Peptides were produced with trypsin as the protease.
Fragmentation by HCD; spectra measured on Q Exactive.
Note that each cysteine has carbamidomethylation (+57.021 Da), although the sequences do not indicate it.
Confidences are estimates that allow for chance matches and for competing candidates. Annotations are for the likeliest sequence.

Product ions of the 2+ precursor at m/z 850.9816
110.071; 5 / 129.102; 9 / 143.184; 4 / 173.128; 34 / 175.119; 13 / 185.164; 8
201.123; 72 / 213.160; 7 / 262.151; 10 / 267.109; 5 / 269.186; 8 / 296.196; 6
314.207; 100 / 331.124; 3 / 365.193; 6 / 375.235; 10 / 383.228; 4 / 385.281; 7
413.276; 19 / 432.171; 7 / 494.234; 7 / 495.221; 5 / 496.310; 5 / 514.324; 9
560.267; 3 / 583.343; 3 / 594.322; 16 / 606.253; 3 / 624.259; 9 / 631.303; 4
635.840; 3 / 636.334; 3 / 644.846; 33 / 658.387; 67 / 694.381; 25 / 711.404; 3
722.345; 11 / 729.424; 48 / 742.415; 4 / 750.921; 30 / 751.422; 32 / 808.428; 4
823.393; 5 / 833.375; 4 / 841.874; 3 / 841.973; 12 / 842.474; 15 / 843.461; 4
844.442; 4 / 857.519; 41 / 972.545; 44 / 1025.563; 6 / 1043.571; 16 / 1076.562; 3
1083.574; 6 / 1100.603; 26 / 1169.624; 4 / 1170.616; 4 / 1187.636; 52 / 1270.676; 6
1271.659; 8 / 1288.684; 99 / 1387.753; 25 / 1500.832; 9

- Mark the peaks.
  173.128 → a_2
175.119 → y_1
185.164 → int(LV-CO)
201.123 → b_2
213.160 → int(LV)
262.151 → y_2
296.196 → b_3-H2O
314.207 → b_3
331.124 → int(SQD)
375.235 → y_3
385.281 → a_4
413.276 → b_4
432.171 → int(TSQD)
496.310 → b_5-H2O
514.324 → b_5
583.343 → b_6-H2O
594.322 → y_11²⁺
635.840 → y_12-H2O²⁺
636.334 → y_12-NH3²⁺
644.846 → y_12²⁺
658.387 → y_6
694.381 → y_13²⁺
711.404 → b_7-H2O
742.415 → y_14-NH3²⁺
750.921 → y_14²⁺
751.422 → y_14²⁺ 13C
841.973 → parent-H2O²⁺
842.474 → parent-NH3²⁺
844.442 → b_8
857.519 → y_8
1025.563 → b_10-H2O
1043.571 → b_10
1083.574 → y_10-NH3
1100.603 → y_10
1169.624 → y_11-H2O
1170.616 → y_11-NH3
1187.636 → y_11
1270.676 → y_12-H2O
1271.659 → y_12-NH3
1288.684 → y_12
1387.753 → y_13
1500.832 → y_14

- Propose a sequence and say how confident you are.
  SILVTSQDKAPSVISR (high)

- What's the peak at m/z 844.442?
  Identity of m/z 844.442: b_8 - the first 8 residues (SILVTSQD), charge 1+.

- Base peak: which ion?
  It is b_3 at m/z 314.207: the first 3 residues (SIL), charge 1+.